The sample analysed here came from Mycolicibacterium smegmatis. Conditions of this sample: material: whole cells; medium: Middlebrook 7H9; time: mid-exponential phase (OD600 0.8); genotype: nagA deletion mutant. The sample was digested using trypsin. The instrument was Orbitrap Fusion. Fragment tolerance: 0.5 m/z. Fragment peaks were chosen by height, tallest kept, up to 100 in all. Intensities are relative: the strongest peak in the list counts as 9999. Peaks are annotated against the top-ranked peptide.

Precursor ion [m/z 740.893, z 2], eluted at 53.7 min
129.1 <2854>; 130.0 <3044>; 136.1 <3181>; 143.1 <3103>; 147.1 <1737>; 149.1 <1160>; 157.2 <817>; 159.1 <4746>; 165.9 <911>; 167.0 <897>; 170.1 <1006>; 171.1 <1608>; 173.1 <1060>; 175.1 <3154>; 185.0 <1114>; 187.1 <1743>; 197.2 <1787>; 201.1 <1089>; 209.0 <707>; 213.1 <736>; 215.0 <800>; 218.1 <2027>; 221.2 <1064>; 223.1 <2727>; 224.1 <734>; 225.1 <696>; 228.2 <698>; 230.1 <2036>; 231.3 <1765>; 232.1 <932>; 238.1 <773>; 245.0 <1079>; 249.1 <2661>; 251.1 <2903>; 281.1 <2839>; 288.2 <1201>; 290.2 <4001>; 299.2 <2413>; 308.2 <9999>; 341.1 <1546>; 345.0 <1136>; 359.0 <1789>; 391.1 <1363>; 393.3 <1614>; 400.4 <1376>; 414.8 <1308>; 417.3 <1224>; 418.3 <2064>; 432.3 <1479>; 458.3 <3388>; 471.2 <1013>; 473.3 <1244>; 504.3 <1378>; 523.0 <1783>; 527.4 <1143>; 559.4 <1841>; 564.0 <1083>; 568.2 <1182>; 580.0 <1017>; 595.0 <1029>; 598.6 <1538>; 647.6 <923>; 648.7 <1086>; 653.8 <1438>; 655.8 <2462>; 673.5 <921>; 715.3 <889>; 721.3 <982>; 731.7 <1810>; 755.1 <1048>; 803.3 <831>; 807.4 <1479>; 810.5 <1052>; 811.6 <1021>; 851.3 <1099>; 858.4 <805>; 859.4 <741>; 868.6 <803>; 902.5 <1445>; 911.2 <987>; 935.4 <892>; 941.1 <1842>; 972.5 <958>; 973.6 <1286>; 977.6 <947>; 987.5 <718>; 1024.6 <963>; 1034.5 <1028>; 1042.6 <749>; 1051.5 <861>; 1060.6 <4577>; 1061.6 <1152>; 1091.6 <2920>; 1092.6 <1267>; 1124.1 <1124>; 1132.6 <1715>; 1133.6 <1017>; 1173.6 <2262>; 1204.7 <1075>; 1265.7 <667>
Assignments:
| m/z | ion |
|---|---|
| 147.1 | y1 +K |
| 218.1 | y2 +A |
| 418.3 | y4 +SL |
| 902.5 | y8 |
| 973.6 | y9 +A |
| 1060.6 | y10 +S |
| 1173.6 | y11 +I |
| 655.8 | y12^2 +H |
| 171.1 | b2 +GI |
| 308.2 | b3 +H |
| 201.1 | y2-17 |
| 1042.6 | y10-18 |
| 290.2 | b3-18 |
| 1132.6 | b11-18 |
| 143.1 | a2 |
| 393.3 | a4 |
| 136.1 | imm. Y |
| 1061.6 | y10+i |
| 1133.6 | b11-18+i |
Candidate: GIHISAYSYASLAK
Estimated confidence: 99%
PTMs: none
Molecular formula: C68H105N17O20
Bond coverage: 8 of 13
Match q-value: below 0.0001